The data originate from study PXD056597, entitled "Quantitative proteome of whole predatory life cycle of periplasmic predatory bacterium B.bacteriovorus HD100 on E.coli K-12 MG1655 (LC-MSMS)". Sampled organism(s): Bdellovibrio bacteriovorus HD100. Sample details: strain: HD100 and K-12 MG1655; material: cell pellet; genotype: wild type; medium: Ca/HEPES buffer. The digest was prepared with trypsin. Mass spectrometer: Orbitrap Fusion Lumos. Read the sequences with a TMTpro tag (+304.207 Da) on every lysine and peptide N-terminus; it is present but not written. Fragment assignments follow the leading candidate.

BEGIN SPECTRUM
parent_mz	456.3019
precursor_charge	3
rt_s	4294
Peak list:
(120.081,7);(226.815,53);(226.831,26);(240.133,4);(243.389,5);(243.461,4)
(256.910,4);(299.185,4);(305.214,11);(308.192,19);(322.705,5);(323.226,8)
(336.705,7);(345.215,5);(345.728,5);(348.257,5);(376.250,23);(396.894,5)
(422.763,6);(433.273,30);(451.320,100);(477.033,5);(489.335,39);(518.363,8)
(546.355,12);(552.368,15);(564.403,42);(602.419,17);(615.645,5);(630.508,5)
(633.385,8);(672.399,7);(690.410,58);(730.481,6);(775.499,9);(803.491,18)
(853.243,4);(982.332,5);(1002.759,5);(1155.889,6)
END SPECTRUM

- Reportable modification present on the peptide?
  No, nothing to report.

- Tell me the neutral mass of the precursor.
  Neutral mass = 3 × (m/z − 1.00728) = 1365.884 Da.

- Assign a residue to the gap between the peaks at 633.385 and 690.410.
  Observed 57.025, residue mass 57.021, matched to glycine (G).

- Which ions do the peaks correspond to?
  451.32 [y1], 564.40 [y2], 376.25 [b1], 433.27 [b2], 546.36 [b3], 633.39 [b4], 690.41 [b5], 803.49 [b6], 672.40 [b5-H2O], 348.26 [a1], 518.36 [a3], 775.50 [a6], 305.21 [intact tag]

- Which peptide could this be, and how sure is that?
  1. AGLSGLIK | high

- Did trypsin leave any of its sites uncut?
  No missed sites.